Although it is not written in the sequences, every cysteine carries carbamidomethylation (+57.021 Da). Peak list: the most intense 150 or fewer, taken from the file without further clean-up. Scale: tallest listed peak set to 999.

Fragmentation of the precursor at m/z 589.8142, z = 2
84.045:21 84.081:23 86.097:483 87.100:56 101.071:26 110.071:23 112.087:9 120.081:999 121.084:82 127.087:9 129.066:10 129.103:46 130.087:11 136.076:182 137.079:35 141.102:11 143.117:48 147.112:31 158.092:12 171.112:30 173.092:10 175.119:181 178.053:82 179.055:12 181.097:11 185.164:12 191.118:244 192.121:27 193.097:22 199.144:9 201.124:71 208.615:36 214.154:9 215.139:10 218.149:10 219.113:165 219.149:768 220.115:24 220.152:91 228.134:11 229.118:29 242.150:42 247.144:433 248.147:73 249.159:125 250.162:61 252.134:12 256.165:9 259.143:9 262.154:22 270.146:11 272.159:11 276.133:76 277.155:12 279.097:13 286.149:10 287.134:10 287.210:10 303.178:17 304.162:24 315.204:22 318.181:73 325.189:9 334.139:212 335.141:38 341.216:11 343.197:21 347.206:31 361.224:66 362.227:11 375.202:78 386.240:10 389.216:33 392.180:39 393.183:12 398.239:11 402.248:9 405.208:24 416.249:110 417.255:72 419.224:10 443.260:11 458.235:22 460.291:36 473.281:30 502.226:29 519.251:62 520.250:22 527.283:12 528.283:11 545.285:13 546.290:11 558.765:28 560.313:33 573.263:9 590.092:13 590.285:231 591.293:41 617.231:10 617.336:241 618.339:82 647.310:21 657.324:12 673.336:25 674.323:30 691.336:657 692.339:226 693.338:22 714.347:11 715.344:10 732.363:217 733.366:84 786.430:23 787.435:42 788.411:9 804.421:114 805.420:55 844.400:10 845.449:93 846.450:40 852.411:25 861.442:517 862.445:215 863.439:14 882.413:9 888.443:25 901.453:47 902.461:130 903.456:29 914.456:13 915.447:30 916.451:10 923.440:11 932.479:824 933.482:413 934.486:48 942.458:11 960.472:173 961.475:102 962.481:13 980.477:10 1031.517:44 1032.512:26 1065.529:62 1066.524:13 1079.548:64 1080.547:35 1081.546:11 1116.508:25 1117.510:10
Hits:
* VFAGITANTER [firm, 99%]
Explained intensity: 66%
Backbone bonds with an ion: 9 of 10
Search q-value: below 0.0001
Protein match: Fumarate hydratase class II (fumC, A0A9R0P5K4)
Organism: Amycolatopsis mediterranei
Neutral mass: 1177.614 Da
Peak identities: 175.119 [y1 +R] | 304.162 [y2 +E] | 405.208 [y3 +T] | 519.251 [y4 +N] | 691.336 [y6 +TA] | 804.421 [y7 +I] | 861.442 [y8 +G] | 932.479 [y9 +A] | 1079.548 [y10 +F] | 247.144 [b2 +VF] | 318.181 [b3 +A] | 375.202 [b4 +G] | 158.092 [y1-NH3] | 286.149 [y2-H2O] | 287.134 [y2-NH3] | 502.226 [y4-NH3] | 573.263 [y5-NH3] | 915.447 [y9-NH3] | 219.149 [a2] | 347.206 [a4] | 101.071 [internal AG-CO] | 129.066 [internal AG] | 143.117 [internal GI-CO] | 171.112 [internal GI] | 173.092 [internal TA] | 191.118 [internal FA-CO] | 215.139 [internal IT] | 219.113 [internal FA] | 242.150 [internal AGI] | 272.159 [internal GIT] | 276.133 [internal FAG] | 343.197 [internal AGIT] | 389.216 [internal FAGI] | 84.045 [Imm-E-H2O] | 86.097 [Imm-L/I] | 112.087 [Imm-R-NH3] | 120.081 [Imm-F] | 87.100 [Imm-L/I+i] | 121.084 [Imm-F+i] | 192.121 [internal FA-CO+i] | 220.115 [internal FA+i] | 220.152 [a2+i] | 248.147 [b2+i] | 520.250 [y4+i] | 692.339 [y6+i] | 693.338 [y6+2i] | 805.420 [y7+i] | 862.445 [y8+i] | 916.451 [y9-NH3+i] | 933.482 [y9+i] | 934.486 [y9+2i] | 1080.547 [y10+i] | 1081.546 [y10+2i]
Apparently also in the isolation window: IYDLQEPTAK (2+), giving 147.112 [y1] | 218.149 [y2] | 277.155 [b2] | 392.180 [b3] | 416.249 [y4] | 786.430 [y7] | 960.472 [b8]

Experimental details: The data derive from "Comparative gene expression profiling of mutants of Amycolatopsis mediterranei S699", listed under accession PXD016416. The sample originates from Amycolatopsis mediterranei S699. The sample: material: cells. Peptides were generated by digestion with trypsin. Measurements were performed with Q Exactive as the instrument.